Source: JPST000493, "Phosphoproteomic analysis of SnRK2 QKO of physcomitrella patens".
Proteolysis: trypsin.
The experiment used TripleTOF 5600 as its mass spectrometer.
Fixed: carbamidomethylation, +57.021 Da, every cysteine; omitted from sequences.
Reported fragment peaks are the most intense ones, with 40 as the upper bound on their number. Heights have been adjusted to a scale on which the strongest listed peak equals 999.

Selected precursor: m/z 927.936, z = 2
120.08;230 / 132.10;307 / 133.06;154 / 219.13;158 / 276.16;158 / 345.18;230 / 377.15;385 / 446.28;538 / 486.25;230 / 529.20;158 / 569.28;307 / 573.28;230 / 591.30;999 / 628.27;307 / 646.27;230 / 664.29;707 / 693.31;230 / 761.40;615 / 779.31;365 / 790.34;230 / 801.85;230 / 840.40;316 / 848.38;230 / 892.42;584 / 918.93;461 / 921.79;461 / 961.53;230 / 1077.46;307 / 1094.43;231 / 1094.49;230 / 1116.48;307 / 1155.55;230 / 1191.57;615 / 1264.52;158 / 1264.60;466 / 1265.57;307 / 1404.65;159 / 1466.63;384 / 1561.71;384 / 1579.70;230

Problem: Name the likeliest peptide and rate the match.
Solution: {"NDFSTVDDSLGIDSLGSL": "99%"}

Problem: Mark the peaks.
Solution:
immonium F	120.08
y1	132.10
b3	377.15
y6-H2O	573.28
y6	591.30
b6-H2O	646.27
b6	664.29
y8	761.40
b7	779.31
parent-H2O 2+	918.93
y10	961.53
y12	1191.57
b14	1466.63
b15-H2O	1561.71
b15	1579.70

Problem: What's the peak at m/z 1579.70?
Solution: The ion b15 accounts for m/z 1579.70: the first 15 residues (NDFSTVDDSLGIDSL), charge 1+.

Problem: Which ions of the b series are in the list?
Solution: b3, b6, b7, b14 and b15.

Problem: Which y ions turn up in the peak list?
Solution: y1, y6, y8, y10 and y12.

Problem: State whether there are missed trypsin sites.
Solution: Count: 0.